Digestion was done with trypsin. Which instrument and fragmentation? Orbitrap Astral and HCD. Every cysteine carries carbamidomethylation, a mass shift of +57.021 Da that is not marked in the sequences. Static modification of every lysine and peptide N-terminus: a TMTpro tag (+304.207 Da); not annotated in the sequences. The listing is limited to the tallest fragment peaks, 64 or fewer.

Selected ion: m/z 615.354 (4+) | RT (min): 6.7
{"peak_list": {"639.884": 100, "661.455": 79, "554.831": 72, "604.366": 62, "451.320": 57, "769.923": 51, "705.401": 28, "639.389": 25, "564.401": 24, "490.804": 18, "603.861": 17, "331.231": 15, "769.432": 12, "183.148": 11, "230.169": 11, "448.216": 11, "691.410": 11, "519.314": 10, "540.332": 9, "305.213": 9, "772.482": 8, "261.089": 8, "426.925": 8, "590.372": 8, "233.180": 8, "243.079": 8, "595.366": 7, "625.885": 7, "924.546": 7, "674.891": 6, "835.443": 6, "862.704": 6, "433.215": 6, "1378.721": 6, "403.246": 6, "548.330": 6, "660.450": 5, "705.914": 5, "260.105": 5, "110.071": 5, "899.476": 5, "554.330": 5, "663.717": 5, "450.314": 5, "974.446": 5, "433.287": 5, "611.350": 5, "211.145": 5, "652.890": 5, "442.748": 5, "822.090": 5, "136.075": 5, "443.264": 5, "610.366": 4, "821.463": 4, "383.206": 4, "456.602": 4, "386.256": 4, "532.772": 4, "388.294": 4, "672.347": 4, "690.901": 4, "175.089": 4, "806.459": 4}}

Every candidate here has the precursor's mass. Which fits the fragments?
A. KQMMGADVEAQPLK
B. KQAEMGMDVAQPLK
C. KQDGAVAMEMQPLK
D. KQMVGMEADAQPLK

The answer is C. Matched ions (b and y): 7 for A, 7 for B, 14 for C and 7 for D.

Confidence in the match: almost certain, 99%
Explained peaks: b7++ = 639.884 | y3 = 661.455 | b5++ = 554.831 | b6++ = 604.366 | y1 = 451.320 | b9++ = 769.923 | b8++ = 705.401 | y2 = 564.401 | b3++ = 490.804 | y3++ = 331.231 | int PL-CO = 183.148 | b4++ = 519.314 | whole tag = 305.213 | y4-NH3 = 772.482 | int ME = 261.089 | int ME-H2O = 243.079 | b6-H2O++ = 595.366 | b10++ = 835.443 | int MQ = 260.105 | b11++ = 899.476 | b2++ = 433.287 | int PL = 211.145